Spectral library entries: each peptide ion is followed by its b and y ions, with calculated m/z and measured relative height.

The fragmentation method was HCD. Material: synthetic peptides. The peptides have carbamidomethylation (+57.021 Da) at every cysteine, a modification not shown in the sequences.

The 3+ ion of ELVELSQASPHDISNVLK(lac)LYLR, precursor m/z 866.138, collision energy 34
    175.1190 , 25 = y1
    243.1339 , 100 = b2
    288.2030 , 15 = y2
    342.2024 , 99 = b3
    451.2664 , 31 = y3
    471.2449 , 17 = b4
    564.3504 , 33 = y4
    584.3290 , 3 = b5
    671.3610 , 4 = b6
    764.4665 , 36 = y5
    771.9355 , 40 = y12²⁺
    820.4620 , 60 = y13²⁺
    863.9780 , 11 = y14²⁺
    870.4567 , 3 = b8
    877.5505 , 53 = y6
    899.4965 , 12 = y15²⁺
    963.5258 , 5 = y16²⁺
    976.6190 , 19 = y7
    1007.0418 , 44 = y17²⁺
    1063.5839 , 20 = y18²⁺
    1090.6619 , 25 = y8
    1128.1051 , 22 = y19²⁺
    1177.6940 , 79 = y9
    1290.7780 , 50 = y10
    1405.8049 , 59 = y11
    1542.8639 , 16 = y12
    1639.9166 , 66 = y13
    1726.9486 , 20 = y14
    1797.9857 , 7 = y15

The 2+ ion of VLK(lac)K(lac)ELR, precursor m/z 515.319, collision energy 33
    175.1190 , 28 = y1
    213.1598 , 38 = b2
    288.2030 , 14 = y2
    409.2425 , 19 = y5²⁺
    413.2758 , 6 = b3
    417.2456 , 14 = y3
    465.7846 , 16 = y6²⁺
    617.3617 , 53 = y4
    817.4778 , 100 = y5
    930.5618 , 28 = y6

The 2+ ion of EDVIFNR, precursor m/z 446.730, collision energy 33
    175.1190 , 61 = y1
    245.0768 , 26 = b2
    275.1608 , 1 = y4²⁺
    289.1619 , 17 = y2
    344.1452 , 4 = b3
    436.2303 , 100 = y3
    549.3143 , 67 = y4
    648.3828 , 22 = y5
    763.4097 , 8 = y6